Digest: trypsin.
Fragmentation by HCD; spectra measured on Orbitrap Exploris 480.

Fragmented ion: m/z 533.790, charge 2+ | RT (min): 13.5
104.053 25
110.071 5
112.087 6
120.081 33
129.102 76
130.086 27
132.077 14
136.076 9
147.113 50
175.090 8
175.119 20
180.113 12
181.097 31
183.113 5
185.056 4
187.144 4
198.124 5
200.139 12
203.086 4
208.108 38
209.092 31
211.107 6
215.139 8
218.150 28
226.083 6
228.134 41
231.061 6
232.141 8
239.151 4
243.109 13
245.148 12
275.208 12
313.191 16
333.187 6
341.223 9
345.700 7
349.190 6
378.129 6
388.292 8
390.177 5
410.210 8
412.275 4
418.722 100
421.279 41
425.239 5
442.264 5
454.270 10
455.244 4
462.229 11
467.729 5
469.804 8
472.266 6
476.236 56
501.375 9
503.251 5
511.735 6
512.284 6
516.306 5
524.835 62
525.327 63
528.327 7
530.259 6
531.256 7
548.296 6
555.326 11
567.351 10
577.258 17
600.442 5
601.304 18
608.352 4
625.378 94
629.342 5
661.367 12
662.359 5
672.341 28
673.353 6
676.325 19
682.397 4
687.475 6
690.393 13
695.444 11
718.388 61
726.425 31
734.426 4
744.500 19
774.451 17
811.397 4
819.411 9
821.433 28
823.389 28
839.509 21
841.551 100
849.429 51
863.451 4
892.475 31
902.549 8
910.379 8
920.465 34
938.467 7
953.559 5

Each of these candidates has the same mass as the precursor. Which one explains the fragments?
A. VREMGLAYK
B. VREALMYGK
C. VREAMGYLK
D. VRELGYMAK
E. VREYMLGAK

Answer: D
The number of matched b and y ions is 3 for A, 4 for B, 3 for C, 8 for D and 5 for E.

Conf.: 0.99
Ions assigned:
104.053 imm M
112.087 imm R-NH3
129.102 y1-H2O
130.086 y1-NH3
136.076 imm Y
147.113 y1
200.139 y2-H2O
218.150 y2
239.151 b2-NH3
349.190 y3
555.326 b5
690.393 a6
718.388 b6
811.397 y7
821.433 a7
849.429 b7
892.475 a8
920.465 b8
Likely co-fragmented peptide: NQFVDTEGR, charge 2, m/z 533.25; its peaks: y1 175.119, y2 232.141, b2 243.109, b3 390.177, y4 462.229, y5 577.258, y6 676.325, y7 823.389